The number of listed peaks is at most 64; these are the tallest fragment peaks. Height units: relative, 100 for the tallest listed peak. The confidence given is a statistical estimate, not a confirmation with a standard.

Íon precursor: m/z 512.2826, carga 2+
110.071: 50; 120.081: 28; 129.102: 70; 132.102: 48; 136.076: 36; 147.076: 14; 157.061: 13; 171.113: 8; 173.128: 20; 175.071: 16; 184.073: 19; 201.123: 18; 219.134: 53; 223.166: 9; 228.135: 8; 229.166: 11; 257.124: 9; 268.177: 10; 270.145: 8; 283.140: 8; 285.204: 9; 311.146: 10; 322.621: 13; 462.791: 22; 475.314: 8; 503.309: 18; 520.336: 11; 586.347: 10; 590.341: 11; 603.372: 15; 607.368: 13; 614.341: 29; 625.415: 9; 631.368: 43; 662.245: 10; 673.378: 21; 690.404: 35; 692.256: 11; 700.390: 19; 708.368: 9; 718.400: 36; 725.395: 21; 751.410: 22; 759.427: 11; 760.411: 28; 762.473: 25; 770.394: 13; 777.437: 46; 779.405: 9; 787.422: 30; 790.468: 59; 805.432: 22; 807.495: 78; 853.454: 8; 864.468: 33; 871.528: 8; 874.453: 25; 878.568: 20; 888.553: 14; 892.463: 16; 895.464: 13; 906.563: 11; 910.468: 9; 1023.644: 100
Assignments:
132.102: y1
219.134: y2
895.464: y8
285.204: b2
503.309: b4
631.368: b5
718.400: b6
805.432: b7
892.463: b8
201.123: y2-H2O
268.177: b2-NH3
614.341: b5-NH3
700.390: b6-H2O
787.422: b7-H2O
874.453: b8-H2O
475.314: a4
603.372: a5
690.404: a6
777.437: a7
864.468: a8
120.081: Imm-F
Candidate peptides: {"KRFAQSSSL": "confident, 99%"}
Modified residues: none; Molecular formula: C44H74N14O14; Theoretical neutral mass: 1022.5509 Da; Share of listed intensity explained: 39%; Backbone bonds with an ion: 7 of 8; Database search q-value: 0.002; Source protein: Zinc finger protein 865 (ZNF865, P0CJ78); Position in protein: 911-919; Taxon: Homo sapiens; Precursor neutral mass: 1022.551 Da; Stretches of unproven order: F3-A4

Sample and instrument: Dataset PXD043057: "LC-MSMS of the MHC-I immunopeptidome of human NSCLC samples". The sample analysed here came from Homo sapiens. Recorded for this sample: material: lung tumor tissue; clinical group: non-small cell lung carcinoma; extract: MHC class I immunoprecipitation (W6/32), eluted peptides. Proteolytic digestion was not part of the sample preparation. Spectra were acquired on orbitrap.